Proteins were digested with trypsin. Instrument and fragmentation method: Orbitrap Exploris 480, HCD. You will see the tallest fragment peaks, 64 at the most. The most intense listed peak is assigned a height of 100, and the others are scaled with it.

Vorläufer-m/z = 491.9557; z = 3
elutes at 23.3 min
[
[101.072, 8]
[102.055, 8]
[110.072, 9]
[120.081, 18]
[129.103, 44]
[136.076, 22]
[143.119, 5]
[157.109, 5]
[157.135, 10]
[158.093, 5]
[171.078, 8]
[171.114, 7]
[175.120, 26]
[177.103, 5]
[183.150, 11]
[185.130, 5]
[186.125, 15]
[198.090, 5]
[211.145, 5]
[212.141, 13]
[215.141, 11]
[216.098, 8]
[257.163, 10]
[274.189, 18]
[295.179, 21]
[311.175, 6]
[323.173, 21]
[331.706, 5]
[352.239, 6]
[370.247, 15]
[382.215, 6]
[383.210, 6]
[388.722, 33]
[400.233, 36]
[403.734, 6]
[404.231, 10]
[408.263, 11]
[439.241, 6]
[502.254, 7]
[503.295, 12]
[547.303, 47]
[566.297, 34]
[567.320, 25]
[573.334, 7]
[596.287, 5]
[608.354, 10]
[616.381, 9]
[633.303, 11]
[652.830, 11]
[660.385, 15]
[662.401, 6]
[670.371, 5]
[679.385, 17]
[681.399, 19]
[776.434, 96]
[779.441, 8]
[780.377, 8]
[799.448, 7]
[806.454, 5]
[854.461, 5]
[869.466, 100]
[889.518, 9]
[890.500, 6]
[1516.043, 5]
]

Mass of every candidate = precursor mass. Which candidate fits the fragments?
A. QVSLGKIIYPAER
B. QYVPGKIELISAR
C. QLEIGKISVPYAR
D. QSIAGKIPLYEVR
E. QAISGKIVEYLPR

Select D (QSIAGKIPLYEVR).

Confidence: 0.99
Matched peaks:
m/z 776.434: y_6
m/z 566.297: y_4
m/z 388.722: y_6^2
m/z 175.120: y_1
m/z 567.320: b_6-18
m/z 136.076: Y immonium
m/z 681.399: b_7-17
m/z 274.189: y_2
m/z 679.385: y_5
m/z 370.247: int IAGK
m/z 257.163: y_2-17
m/z 889.518: y_7
m/z 216.098: b_2
m/z 101.072: a_1
m/z 102.055: E immonium
m/z 573.334: y_10^2
m/z 382.215: b_4-18
m/z 311.175: b_3-18
m/z 157.109: y_1-18
m/z 198.090: b_2-18
m/z 158.093: y_1-17